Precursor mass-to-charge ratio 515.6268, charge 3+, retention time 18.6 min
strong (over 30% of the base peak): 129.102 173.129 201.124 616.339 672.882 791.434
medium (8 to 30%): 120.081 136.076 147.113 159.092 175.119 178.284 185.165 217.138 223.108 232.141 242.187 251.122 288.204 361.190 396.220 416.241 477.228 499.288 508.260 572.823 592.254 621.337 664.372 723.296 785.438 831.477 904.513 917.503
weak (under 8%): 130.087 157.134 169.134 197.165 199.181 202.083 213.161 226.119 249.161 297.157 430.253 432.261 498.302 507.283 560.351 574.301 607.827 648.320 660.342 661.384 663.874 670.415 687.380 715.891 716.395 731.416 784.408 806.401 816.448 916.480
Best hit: SLLSNLDEIKKER
Assignment confidence: 99%
Mods: none | Calculated mass: 1543.8570 Da | Precursor mass error: +1.0 ppm | Bonds covered: 7 of 12 | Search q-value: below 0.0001 | Source protein: Programmed cell death 6-interacting protein (Pdcd6ip, Q9WU78) | Position in protein: 554-566 | Organism: Mus musculus | Residues the ladder does not order: S1-L2, N5-L6, D7-I9, K11-E12
Peak identities: 173.129 a2+ | 175.119 y1+ | 201.124 b2+ | 432.261 y3+ | 507.283 y8-NH3++ | 560.351 y4+ | 572.823 y9++ | 607.827 y10-NH3++ | 616.339 y10++ | 663.874 y11-H2O++ | 664.372 y11-NH3++ | 672.882 y11++ | 917.503 y7+

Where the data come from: Sample from Mus musculus. Conditions of this sample: material: chromatoid body from testis; genotype: control (Smg6 floxed, Ngn3-Cre negative); extract: DDX4 immunoprecipitation (chromatoid body isolation). The protein sample was treated with trypsin for digestion. MS/MS on LTQ Orbitrap Elite, fragmentation by HCD.